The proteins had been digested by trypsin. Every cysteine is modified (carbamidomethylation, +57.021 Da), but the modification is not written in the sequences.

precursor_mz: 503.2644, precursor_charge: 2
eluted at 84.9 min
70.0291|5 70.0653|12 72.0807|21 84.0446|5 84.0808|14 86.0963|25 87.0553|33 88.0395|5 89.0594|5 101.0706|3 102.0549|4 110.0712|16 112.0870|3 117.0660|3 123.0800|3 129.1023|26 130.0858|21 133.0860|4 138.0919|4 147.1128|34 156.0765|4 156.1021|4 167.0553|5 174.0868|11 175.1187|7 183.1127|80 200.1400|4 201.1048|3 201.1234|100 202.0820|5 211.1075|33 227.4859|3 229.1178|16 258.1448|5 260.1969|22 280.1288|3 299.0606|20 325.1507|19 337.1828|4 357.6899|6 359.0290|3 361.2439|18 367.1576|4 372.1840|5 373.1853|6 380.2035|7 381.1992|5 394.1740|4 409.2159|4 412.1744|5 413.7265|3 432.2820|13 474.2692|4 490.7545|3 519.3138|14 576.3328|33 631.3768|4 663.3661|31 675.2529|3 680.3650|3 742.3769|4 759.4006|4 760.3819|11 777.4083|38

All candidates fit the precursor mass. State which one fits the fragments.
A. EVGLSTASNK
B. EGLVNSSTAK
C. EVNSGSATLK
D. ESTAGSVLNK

Answer: C (EVNSGSATLK).

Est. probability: 0.99
Marked peaks:
m/z 72.0807: immonium V
m/z 84.0446: immonium E-H2O
m/z 84.0808: immonium K-NH3
m/z 86.0963: immonium L/I
m/z 87.0553: immonium N
m/z 102.0549: a1+
m/z 129.1023: y1-H2O+
m/z 130.0858: y1-NH3+
m/z 147.1128: y1+
m/z 174.0868: int NS-CO
m/z 201.1234: a2+
m/z 202.0820: int NS
m/z 211.1075: b2-H2O+
m/z 229.1178: b2+
m/z 260.1969: y2+
m/z 325.1507: b3-H2O+
m/z 361.2439: y3+
m/z 380.2035: y8-H2O++
m/z 432.2820: y4+
m/z 519.3138: y5+
m/z 576.3328: y6+
m/z 663.3661: y7+
m/z 759.4006: y8-H2O+
m/z 760.3819: y8-NH3+
m/z 777.4083: y8+